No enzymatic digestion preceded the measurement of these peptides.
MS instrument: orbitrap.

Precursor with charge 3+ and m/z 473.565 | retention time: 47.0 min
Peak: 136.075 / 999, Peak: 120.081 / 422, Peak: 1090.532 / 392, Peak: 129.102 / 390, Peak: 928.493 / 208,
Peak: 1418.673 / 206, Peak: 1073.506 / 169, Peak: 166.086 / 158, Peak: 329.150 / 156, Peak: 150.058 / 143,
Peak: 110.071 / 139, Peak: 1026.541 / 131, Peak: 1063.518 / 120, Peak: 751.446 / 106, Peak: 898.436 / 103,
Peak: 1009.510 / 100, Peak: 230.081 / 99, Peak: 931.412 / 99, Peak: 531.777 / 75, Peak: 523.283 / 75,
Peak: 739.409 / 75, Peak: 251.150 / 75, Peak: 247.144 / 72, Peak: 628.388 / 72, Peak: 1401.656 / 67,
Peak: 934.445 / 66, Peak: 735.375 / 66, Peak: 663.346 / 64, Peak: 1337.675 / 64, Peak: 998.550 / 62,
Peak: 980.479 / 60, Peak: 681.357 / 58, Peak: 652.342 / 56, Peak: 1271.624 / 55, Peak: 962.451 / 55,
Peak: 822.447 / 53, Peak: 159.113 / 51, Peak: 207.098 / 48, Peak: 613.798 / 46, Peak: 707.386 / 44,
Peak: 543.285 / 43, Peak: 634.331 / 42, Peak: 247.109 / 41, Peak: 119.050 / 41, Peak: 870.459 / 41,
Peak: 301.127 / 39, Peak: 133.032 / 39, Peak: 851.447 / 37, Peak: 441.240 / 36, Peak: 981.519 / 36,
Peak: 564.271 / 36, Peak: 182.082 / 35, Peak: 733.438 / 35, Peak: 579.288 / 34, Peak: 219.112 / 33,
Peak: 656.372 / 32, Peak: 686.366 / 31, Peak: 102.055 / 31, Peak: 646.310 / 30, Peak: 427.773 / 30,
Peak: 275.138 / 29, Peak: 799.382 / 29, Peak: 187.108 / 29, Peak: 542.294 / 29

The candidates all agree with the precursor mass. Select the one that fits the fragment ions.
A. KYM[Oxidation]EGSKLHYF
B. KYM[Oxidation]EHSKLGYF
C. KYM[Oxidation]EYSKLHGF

Choose A, KYM[Oxidation]EGSKLHYF. A count of matched b and y ions gives 8 for A, 6 for B and 4 for C.

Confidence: 99%
Labelled peaks: y1 +F at 166.086 | y2 +Y at 329.150 | y4 +LH at 579.288 | y5 +K at 707.386 | y7 +GS at 851.447 | y8 +E at 980.479 | y9++ +M[Oxidation] at 564.271 | b9 at 1090.532 | y9-CH4SO at 1063.518 | b2-NH3 at 275.138 | b9-CH4SO at 1026.541 | b9-NH3 at 1073.506 | precursor at 1418.673 | int(LH) at 251.150 | int(HY) at 301.127 | imm E at 102.055 | imm H at 110.071 | imm F at 120.081 | imm Y at 136.075